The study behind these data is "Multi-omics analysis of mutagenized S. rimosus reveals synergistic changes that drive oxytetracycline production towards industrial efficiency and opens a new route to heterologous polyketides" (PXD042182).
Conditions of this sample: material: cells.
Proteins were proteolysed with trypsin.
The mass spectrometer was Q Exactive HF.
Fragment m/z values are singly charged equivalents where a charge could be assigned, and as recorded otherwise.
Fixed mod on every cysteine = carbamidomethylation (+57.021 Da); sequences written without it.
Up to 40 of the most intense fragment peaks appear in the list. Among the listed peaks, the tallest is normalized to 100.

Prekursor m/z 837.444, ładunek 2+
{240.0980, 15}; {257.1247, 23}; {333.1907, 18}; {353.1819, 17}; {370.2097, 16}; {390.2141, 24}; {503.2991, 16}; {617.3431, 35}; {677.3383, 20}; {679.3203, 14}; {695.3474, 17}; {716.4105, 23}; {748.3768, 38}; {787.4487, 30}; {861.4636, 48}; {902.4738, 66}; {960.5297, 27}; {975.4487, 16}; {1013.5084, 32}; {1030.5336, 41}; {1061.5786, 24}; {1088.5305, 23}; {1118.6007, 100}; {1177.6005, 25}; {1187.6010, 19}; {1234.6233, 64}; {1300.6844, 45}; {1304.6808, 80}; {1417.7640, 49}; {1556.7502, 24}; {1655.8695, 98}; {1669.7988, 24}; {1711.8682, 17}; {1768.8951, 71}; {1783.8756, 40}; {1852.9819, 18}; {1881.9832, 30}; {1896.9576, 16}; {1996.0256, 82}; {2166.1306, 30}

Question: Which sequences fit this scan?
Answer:
  QQLWGTVLACAIASR (very high, 99%)

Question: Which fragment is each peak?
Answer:
ion	m/z
y11	1118.6007
y12	1304.6808
y13	1417.7640
y8	861.4636
y7	748.3768
y9	960.5297
y10	1061.5786
b2	257.1247
y6	677.3383
y3	333.1907
b3-NH3	353.1819
b3	370.2097
b2-NH3	240.0980

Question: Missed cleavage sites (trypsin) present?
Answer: None were missed.

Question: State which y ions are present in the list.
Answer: y3, y6, y7, y8, y9, y10, y11, y12 and y13.

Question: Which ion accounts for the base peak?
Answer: m/z 1118.6007 is identified as y11, representing the last 11 residues (GTVLACAIASR), charge 1+.

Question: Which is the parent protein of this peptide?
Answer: Alkyl hydroperoxide reductase AhpD (ahpD2, A0ABY3Z023), residues 33 to 47.